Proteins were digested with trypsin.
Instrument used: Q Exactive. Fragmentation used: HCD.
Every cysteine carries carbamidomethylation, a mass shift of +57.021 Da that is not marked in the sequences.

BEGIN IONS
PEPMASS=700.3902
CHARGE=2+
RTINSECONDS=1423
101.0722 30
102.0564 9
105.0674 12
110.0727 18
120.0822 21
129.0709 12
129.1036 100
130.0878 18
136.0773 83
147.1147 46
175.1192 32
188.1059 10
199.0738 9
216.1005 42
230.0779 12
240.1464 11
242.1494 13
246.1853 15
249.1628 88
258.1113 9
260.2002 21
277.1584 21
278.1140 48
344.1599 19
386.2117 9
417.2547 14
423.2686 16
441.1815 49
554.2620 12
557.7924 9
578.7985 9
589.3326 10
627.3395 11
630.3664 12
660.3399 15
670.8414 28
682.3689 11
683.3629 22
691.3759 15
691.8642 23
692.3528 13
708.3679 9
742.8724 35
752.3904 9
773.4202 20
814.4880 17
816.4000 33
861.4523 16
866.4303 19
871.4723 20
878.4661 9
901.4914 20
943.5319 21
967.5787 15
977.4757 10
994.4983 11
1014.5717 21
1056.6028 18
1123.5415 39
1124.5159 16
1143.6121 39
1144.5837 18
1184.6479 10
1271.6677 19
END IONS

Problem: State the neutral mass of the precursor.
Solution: By the relation M = (m/z − 1.00728) × 2, M is 1398.766 Da.

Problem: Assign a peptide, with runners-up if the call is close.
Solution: SQQLEALQQQVK, 0.99

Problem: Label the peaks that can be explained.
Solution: 129.1036: y1-H2O, 147.1147: y1, 216.1005: b2, 101.0722: immonium Q, 943.5319: y8, 344.1599: b3, 130.0878: y1-NH3, 814.4880: y7, 691.3759: p-H2O++, 246.1853: y2, 630.3664: y5, 188.1059: a2, 102.0564: immonium E, 199.0738: b2-NH3

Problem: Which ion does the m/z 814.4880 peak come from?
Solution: m/z 814.4880, ion y7, the last 7 residues (ALQQQVK), charge 1+.

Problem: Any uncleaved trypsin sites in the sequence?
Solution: No missed sites.

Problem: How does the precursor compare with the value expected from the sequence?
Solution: m/z (calc) = 700.3806; error = +13.7 ppm.